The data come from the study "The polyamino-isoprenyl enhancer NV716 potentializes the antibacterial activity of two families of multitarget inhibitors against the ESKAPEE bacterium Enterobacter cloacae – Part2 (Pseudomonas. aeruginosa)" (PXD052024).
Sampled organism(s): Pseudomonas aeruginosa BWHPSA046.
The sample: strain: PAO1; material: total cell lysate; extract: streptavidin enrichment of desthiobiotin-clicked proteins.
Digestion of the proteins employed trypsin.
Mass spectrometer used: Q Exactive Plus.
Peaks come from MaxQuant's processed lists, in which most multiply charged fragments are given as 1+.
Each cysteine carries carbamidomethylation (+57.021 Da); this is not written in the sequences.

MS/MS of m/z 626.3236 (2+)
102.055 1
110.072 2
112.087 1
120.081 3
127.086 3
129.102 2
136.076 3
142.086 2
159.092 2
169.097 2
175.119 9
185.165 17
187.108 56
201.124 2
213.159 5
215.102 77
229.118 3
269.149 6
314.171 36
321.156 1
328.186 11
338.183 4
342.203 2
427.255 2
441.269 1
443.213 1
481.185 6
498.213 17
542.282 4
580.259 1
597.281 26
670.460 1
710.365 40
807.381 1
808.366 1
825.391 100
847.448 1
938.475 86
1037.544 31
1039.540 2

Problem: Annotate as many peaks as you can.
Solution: 175.119 y1; 338.183 y2; 498.213 y3; 597.281 y4; 710.365 y5; 825.391 y6; 938.475 y7; 1037.544 y8; 215.102 b2; 314.171 b3; 427.255 b4; 542.282 b5; 321.156 y2-NH3; 481.185 y3-NH3; 580.259 y4-NH3; 807.381 y6-H2O; 808.366 y6-NH3; 187.108 a2; 185.165 int(VI-CO); 201.124 int(ID-CO); 213.159 int(VI); 229.118 int(ID); 328.186 int(VID); 342.203 int(IDL); 441.269 int(VIDL); 112.087 imm(R-NH3); 136.076 imm(Y)

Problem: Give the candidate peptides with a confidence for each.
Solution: DVVIDLVCYR, 0.99